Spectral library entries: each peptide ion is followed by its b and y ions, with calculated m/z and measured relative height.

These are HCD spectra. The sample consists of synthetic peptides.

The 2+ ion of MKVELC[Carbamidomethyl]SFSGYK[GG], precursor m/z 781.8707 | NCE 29
260.1427=0.280 "b2"
261.1557=1.000 "y1"
359.2112=0.220 "b3"
424.2191=0.320 "y2"
481.2405=0.240 "y3"
488.2537=0.080 "b4"
568.2725=0.280 "y4"
601.3378=0.110 "b5"
715.3409=0.110 "y5"
716.3505=0.070 "y11^2+"
761.3685=0.130 "b6"
802.3730=0.150 "y6"
848.4005=0.090 "b7"
962.4036=0.190 "y7"
995.4689=0.130 "b8"
1075.4877=0.160 "y8"
1082.5009=0.070 "b9"
1139.5223=0.110 "b10"
1204.5303=0.150 "y9"
1302.5857=0.210 "b11"
1303.5988=0.280 "y10"

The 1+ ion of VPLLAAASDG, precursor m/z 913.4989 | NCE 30
191.0663=0.030 "y2"
197.1284=0.490 "b2"
278.0983=0.090 "y3"
310.2125=0.980 "b3"
349.1354=0.100 "y4"
420.1725=0.060 "y5"
423.2966=0.880 "b4"
491.2096=0.110 "y6"
494.3337=0.970 "b5"
565.3708=1.000 "b6"
604.2937=0.130 "y7"
636.4079=0.560 "b7"
723.4399=0.070 "b8"
814.4305=0.130 "y9"
838.4669=0.160 "b9"

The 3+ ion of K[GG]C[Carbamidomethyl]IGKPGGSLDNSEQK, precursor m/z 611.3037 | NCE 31
147.1128=0.200 "y1"
246.1266=0.090 "y4^2+"
275.1714=0.180 "y2"
399.7182=0.040 "b6^2+"
403.1758=0.300 "b2"
417.2036=0.020 "y7^2+"
428.2289=0.040 "b7^2+"
491.2460=0.080 "y4"
500.2556=0.060 "b9^2+"
516.2599=0.320 "b3"
556.7977=0.040 "b10^2+"
566.2675=0.880 "y11^2+"
573.2814=0.740 "b4"
605.2889=0.430 "y5"
614.3112=0.160 "b11^2+"
630.3149=0.130 "y12^2+"
658.8257=0.590 "y13^2+"
671.3326=0.120 "b12^2+"
701.3763=0.160 "b5"
714.8486=0.100 "b13^2+"
715.3677=1.000 "y14^2+"
720.3159=0.290 "y6"
779.3699=0.230 "b14^2+"
795.3831=0.730 "y15^2+"
833.4000=0.120 "y7"
843.3992=0.080 "b15^2+"
912.4720=0.040 "b8"
920.4319=0.070 "y8"
977.4534=0.120 "y9"
999.5040=0.030 "b9"
1034.4749=0.180 "y10"
1131.5277=0.540 "y11"

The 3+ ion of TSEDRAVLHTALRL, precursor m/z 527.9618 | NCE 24
189.0870=0.080 "b2"
330.6510=0.020 "b6^2+"
355.7190=0.590 "y6^2+"
380.1852=0.080 "b7^2+"
401.2871=0.080 "y3"
412.2610=0.120 "y7^2+"
433.1565=0.030 "b4"
436.7273=0.050 "b8^2+"
472.3242=0.320 "y4"
505.2567=0.780 "b9^2+"
555.7805=0.330 "b10^2+"
573.3719=1.000 "y5"
575.3644=0.100 "y10^2+"
591.2991=0.040 "b11^2+"
632.8779=0.050 "y11^2+"
660.2947=0.060 "b6"
697.3992=0.220 "y12^2+"
710.4308=0.220 "y6"
740.9152=0.150 "y13^2+"
759.3632=0.210 "b7"
823.5148=0.040 "y7"
872.4472=0.480 "b8"

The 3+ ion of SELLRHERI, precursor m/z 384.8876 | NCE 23
217.0819=0.140 "b2"
330.1660=0.010 "b3"
355.7065=0.050 "y5^2+"
412.2485=0.280 "y6^2+"
468.7905=1.000 "y7^2+"
533.3118=0.240 "y8^2+"
554.3045=0.020 "y4"

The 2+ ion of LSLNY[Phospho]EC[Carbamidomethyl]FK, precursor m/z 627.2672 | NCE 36
147.1128=0.170 "y1"
201.1234=0.400 "b2"
294.1812=0.200 "y2"
454.2119=0.500 "y3"
470.6672=0.040 "y6^2+"
527.2092=0.050 "y7^2+"
583.2545=0.270 "y4"
826.2841=0.450 "y5"
940.3270=1.000 "y6"
1053.4111=0.300 "y7"
1140.4431=0.300 "y8"

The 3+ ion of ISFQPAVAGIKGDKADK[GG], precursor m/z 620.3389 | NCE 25
201.1234=0.110 "b2"
261.1557=0.030 "y1"
348.1918=0.010 "b3"
376.1827=0.010 "y2"
476.2504=0.040 "b4"
608.3382=0.020 "y11^2+"
643.8568=0.020 "y12^2+"
692.3832=1.000 "y13^2+"
756.4125=0.130 "y14^2+"
829.9467=0.310 "y15^2+"
873.4626=0.410 "y16^2+"
875.4581=0.030 "y7"
1045.5636=0.020 "y9"
1116.6007=0.030 "y10"
1383.7590=0.040 "y13"

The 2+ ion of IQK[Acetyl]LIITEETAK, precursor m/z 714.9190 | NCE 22
147.1128=0.030 "y1"
218.1499=0.030 "y2"
242.1499=0.590 "b2"
319.1976=0.050 "y3"
412.2554=0.720 "b3"
448.2402=0.080 "y4"
525.3395=0.440 "b4"
577.2828=0.110 "y5"
594.3477=0.340 "y10^2+"
638.4236=0.360 "b5"
658.3770=0.420 "y11^2+"
678.3304=0.380 "y6"
751.5076=0.200 "b6"
791.4146=0.640 "y7"
852.5553=0.030 "b7"
904.4986=0.670 "y8"
981.5979=0.030 "b8"
1017.5826=0.670 "y9"
1110.6405=0.020 "b9"
1187.6882=1.000 "y10"
1211.6882=0.010 "b10"